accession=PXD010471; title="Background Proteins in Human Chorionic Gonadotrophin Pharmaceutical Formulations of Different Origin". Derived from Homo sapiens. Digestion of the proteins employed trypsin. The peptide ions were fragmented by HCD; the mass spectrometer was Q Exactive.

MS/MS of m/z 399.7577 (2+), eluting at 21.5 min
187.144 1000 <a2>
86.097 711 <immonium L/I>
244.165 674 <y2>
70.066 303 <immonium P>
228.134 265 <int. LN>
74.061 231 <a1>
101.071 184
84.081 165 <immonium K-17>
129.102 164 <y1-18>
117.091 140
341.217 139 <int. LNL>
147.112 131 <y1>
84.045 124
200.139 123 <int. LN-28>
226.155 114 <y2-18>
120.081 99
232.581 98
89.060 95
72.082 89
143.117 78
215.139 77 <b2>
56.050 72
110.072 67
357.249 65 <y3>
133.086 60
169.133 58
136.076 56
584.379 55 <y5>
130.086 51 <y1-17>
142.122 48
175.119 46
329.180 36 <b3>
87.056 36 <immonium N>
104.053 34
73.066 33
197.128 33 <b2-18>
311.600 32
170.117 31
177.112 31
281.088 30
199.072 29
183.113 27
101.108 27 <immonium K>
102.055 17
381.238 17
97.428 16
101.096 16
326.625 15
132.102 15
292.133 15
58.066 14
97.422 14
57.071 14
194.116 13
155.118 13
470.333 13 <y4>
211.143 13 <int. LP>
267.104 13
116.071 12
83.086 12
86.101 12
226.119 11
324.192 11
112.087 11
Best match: TLNLLPK, good
Modifications: none; Calculated mass: 797.5011 Da; Precursor mass error: -0.3 ppm; Intensity explained: 71%; Bonds covered: 5 of 6; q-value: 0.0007; Precursor neutral mass: 797.501 Da; Specificity: one end was not made by the enzyme; Stretches of unproven order: T1-L2